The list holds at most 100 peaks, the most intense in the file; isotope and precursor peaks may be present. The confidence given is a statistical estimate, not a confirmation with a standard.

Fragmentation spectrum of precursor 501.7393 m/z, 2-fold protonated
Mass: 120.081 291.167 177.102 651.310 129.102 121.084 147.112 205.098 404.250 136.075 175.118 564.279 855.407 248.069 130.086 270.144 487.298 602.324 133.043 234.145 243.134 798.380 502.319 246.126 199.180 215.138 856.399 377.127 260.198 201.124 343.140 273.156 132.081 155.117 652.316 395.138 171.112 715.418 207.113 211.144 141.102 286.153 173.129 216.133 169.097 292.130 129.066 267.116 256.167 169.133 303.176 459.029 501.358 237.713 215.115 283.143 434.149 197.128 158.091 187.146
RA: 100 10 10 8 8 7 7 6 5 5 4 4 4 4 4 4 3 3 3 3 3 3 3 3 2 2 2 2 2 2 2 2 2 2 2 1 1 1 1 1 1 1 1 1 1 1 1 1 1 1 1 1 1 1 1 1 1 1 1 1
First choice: FGFSC[Carbamidomethyl]IGSK
Confidence in the match: confident, 99%
Alternatives: none
Modified residues: carbamidomethylation on C5
Chemical formula: C45H67N11O13S
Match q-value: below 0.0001
Protein's organism: Proteus mirabilis
Precursor neutral mass: 1001.464 Da
Order not shown by the fragments: none
Fragment ions: 147.112 [y1], 234.145 [y2], 291.167 [y3], 404.250 [y4], 564.279 [y5], 651.310 [y6], 798.380 [y7], 855.407 [y8], 205.098 [b2], 129.102 [y1-18], 130.086 [y1-17], 216.133 [y2-18], 273.156 [y3-18], 177.102 [a2], 171.112 [IG internal], 248.069 [SC[Carbamidomethyl] internal], 292.130 [GFS internal], 377.127 [FSC[Carbamidomethyl]-18 internal], 395.138 [FSC[Carbamidomethyl] internal], 120.081 [imm. F], 133.043 [imm. C(cam)], 121.084 [imm. F+i], 652.316 [y6+i]

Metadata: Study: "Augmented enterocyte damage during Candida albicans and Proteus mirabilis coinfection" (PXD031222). Organisms in this study: Candida albicans and Proteus mirabilis HI4320. Sample conditions: strain: HI4320; medium: KBM cell culture medium; treatment: none (unconditioned medium); time: 5 h. Digestion: trypsin. Which instrument? Q Exactive HF.